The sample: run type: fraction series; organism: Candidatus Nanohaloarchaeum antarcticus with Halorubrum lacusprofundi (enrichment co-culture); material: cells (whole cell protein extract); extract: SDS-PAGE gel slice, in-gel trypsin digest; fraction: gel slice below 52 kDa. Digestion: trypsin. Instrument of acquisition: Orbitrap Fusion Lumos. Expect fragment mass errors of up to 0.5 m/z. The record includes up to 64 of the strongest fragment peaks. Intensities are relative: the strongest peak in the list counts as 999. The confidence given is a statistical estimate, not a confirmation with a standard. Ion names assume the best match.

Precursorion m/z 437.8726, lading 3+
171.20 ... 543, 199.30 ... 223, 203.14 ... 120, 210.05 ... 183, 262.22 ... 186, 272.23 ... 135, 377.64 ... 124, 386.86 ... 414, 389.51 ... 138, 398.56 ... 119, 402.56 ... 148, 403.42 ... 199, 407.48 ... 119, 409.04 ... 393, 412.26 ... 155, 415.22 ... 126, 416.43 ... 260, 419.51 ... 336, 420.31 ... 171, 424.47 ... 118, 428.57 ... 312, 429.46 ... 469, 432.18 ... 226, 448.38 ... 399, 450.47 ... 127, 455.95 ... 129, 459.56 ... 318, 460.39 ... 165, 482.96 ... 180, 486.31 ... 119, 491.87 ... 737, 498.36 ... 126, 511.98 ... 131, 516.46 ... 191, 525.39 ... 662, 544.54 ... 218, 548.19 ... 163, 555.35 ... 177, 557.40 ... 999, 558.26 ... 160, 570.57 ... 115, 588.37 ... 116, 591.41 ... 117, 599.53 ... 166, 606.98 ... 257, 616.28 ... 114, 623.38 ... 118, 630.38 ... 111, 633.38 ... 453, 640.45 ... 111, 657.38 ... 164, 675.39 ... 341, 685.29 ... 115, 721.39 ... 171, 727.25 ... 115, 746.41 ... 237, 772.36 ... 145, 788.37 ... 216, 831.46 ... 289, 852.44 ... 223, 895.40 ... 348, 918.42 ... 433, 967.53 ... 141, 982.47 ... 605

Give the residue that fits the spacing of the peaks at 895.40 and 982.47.
The separation is 87.07, consistent with serine (S) at residue mass 87.03.

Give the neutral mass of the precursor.
Computed: 1310.596 Da. Method: (m/z − 1.00728) × 3.

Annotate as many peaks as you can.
{"y2 +DK": 262.22, "y7 2+": 419.51, "y8 +G": 895.40, "y8 2+": 448.38, "y9 +S": 982.47, "y9 2+": 491.87, "y10 2+ +M": 557.40, "y11 2+ +V": 606.98, "b2 +VV": 199.30, "a2": 171.20, "precursor-H2O 3+": 432.18}

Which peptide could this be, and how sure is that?
  VVMSGGTM[Oxidation]RDDK [near certain, 99%]